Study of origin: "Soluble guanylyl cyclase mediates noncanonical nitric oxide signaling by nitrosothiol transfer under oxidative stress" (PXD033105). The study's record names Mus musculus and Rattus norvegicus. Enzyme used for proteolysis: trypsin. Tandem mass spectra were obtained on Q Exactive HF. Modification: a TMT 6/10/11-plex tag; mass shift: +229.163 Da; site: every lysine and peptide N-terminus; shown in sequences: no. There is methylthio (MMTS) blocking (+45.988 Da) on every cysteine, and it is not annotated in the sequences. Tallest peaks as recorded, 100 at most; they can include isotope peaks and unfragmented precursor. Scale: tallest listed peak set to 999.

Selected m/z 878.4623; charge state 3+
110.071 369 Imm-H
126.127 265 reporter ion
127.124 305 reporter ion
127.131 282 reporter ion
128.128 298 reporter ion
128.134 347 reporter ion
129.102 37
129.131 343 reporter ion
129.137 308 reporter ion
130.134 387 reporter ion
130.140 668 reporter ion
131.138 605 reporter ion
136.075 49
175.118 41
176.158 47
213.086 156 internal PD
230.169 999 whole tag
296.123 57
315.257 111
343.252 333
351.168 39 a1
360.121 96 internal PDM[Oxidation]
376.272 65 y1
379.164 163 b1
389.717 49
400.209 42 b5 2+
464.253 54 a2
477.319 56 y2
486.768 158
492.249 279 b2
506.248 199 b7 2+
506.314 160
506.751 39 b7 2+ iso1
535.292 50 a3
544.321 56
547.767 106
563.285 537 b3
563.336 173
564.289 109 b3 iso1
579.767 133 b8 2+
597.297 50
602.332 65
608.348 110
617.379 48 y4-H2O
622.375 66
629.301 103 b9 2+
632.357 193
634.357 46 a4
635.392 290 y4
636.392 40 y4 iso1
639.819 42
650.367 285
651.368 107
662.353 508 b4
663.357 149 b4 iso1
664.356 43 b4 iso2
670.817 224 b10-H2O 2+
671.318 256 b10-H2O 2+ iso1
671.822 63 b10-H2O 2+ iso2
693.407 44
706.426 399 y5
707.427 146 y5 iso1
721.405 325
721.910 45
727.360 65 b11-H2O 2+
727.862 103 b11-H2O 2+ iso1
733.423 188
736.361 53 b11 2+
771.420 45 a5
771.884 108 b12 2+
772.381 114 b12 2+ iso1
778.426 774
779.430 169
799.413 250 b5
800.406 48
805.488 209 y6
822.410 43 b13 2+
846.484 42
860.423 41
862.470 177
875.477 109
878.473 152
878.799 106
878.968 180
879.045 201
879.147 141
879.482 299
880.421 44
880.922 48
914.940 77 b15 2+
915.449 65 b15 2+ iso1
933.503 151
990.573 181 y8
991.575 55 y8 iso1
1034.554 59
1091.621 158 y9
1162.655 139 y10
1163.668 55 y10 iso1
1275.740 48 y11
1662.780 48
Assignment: CLAVHPDM[Oxidation]VTIATGQVAGTTK 0.99
Explained intensity: 66%
Cleavages seen: 17 of 20
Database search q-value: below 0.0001
Measured neutral mass: 2632.365 Da
Order not shown by the fragments: P6-D7, G14-Q15, G18-T19